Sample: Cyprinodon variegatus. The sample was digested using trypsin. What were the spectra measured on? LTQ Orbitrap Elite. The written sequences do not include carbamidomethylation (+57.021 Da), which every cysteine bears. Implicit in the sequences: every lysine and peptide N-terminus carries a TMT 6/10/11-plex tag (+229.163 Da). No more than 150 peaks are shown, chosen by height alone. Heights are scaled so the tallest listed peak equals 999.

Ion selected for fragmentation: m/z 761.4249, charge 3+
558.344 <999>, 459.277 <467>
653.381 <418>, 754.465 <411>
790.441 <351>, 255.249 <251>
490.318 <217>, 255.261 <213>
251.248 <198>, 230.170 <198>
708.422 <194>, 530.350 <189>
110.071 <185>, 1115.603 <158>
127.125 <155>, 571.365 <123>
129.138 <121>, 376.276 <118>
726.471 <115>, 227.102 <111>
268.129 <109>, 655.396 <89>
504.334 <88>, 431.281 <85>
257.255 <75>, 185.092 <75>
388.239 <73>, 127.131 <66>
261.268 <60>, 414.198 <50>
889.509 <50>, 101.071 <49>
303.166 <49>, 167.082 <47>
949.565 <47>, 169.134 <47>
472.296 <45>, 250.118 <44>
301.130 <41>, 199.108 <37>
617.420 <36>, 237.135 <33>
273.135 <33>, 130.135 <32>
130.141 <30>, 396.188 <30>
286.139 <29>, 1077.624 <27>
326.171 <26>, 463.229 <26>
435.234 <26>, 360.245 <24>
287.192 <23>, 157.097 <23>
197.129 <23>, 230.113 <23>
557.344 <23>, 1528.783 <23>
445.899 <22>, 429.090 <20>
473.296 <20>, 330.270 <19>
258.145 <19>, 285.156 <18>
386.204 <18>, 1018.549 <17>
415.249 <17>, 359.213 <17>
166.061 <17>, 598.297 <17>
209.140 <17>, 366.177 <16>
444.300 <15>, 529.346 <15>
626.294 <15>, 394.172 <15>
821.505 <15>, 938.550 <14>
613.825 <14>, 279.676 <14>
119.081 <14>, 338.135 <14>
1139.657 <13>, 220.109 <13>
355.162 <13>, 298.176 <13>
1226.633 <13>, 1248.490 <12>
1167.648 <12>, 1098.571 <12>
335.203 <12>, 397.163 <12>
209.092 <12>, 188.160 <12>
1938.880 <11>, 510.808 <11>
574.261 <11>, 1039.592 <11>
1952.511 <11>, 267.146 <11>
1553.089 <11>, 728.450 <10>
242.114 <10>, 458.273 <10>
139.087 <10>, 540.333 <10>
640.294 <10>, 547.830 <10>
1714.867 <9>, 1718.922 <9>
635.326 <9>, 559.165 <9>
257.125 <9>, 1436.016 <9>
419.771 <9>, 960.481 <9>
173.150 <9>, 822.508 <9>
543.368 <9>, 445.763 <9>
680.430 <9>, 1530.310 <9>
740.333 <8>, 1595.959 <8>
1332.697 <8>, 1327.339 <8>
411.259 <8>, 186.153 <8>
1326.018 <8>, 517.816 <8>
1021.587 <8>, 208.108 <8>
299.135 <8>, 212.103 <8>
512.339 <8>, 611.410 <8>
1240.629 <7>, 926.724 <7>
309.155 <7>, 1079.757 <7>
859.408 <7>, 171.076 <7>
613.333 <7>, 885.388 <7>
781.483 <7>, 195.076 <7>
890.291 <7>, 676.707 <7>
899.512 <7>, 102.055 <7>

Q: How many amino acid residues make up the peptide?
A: Length: 17 residues.

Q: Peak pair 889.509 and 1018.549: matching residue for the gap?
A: The match is glutamate (E): gap 129.040, residue mass 129.043.

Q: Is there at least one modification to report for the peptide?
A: None.

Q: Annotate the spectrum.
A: 376.28 y1; 490.32 y2; 653.38 y3; 790.44 y4; 889.51 y5; 1018.55 y6; 1115.60 y7; 1528.78 y11; 287.19 b1; 388.24 b2; 459.28 b3; 558.34 b4; 655.40 b5; 754.47 b6; 938.55 b8; 1039.59 b9; 1167.65 b10; 1098.57 y7-NH3; 1226.63 y8-NH3; 613.33 y8-H2O^2+; 613.83 y8-NH3^2+; 540.33 b4-H2O; 1021.59 b9-H2O; 360.25 a2; 431.28 a3; 530.35 a4; 726.47 a6; 1139.66 a10; 157.10 int(PS-CO); 167.08 int(PS-H2O); 169.13 int(VP-CO); 185.09 int(PS); 197.13 int(VP); 199.11 int(PE-CO); 209.09 int(PE-H2O); 209.14 int(VH-CO); 212.10 int(TQ-H2O); 227.10 int(PE); 230.11 int(TQ); 237.14 int(VH); 268.13 int(PST-H2O); 273.14 int(HY-CO); 286.14 int(PST); 301.13 int(HY); 326.17 int(PEV); 355.16 int(QPE); 366.18 int(EVH); 414.20 int(PSTQ); 463.23 int(PEVH); 626.29 int(PEVHY); 640.29 int(PSTQPE); 740.33 int(PEVHYN); 101.07 immonium Q; 102.06 immonium E; 110.07 immonium H; 230.17 intact tag; 127.13 reporter; 127.13 reporter; 129.14 reporter; 130.14 reporter; 130.14 reporter

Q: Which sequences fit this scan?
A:
#1 GTAVPVPSTQPEVHYNK: almost certain

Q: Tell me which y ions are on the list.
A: y1, y2, y3, y4, y5, y6, y7 and y11.

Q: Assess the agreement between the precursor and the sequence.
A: +2.5 ppm, based on a calculated m/z of 761.4230.